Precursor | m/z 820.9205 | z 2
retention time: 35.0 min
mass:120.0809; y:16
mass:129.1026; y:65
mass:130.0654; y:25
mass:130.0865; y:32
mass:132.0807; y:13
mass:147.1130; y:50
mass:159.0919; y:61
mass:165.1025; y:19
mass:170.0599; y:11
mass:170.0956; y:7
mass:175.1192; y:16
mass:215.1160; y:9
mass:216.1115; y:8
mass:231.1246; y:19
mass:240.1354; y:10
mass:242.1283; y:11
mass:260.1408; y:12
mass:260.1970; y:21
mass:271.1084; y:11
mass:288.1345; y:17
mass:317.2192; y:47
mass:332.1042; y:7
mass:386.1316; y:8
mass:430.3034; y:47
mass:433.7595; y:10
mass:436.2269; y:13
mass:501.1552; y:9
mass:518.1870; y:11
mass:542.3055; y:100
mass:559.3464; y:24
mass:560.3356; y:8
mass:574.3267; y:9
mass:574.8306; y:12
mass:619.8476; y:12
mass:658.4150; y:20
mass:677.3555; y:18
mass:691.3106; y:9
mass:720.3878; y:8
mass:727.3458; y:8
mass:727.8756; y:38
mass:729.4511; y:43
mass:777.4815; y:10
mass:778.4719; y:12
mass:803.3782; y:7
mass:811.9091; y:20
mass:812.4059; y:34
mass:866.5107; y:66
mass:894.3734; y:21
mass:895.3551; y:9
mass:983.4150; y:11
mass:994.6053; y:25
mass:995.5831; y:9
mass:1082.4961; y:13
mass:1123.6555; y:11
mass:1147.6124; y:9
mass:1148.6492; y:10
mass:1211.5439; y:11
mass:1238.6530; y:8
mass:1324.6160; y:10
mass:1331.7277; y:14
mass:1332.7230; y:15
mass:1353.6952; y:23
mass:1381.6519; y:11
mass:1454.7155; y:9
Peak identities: 147.1130 [y1] | 260.1970 [y2] | 317.2192 [y3] | 430.3034 [y4] | 559.3464 [y5] | 658.4150 [y6] | 729.4511 [y7] | 866.5107 [y8] | 433.7595 [y8(2+)] | 994.6053 [y9] | 1123.6555 [y10] | 619.8476 [y11(2+)] | 1353.6952 [y12] | 677.3555 [y12(2+)] | 727.8756 [y13(2+)] | 288.1345 [b2] | 518.1870 [b4] | 983.4150 [b8] | 1082.4961 [b9] | 1211.5439 [b10] | 1324.6160 [b11] | 1381.6519 [b12] | 129.1026 [y1-H2O] | 130.0865 [y1-NH3] | 894.3734 [b7-H2O] | 895.3551 [b7-NH3] | 260.1408 [a2] | 811.9091 [p-H2O(2+)] | 812.4059 [p-NH3(2+)] | 159.0919 [immonium W]
Leading candidate: WTDDEKHAVELGLK
Match confidence: almost certain
Molecular formula: C73H113N19O24 | Theoretical neutral mass: 1639.8206 Da | Mass error: +3.6 ppm | Matched intensity: 63% | Protein match: Decarboxylating 6-phosphogluconate dehydrogenase (gnd, A0ABY6I8G8) | Species: Streptomyces peucetius | Precursor neutral mass: 1639.826 Da | Stretches of unproven order: none

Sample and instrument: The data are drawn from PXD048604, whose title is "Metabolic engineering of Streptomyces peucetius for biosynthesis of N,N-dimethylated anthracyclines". Organism(s): Streptomyces peucetius subsp. caesius. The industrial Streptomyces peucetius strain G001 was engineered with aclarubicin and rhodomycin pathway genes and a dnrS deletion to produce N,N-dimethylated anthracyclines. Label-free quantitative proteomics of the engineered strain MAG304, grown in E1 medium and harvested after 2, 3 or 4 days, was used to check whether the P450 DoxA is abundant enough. The peptides come from proteins digested with trypsin. The spectra come from Q Exactive HF, and fragmentation was by HCD.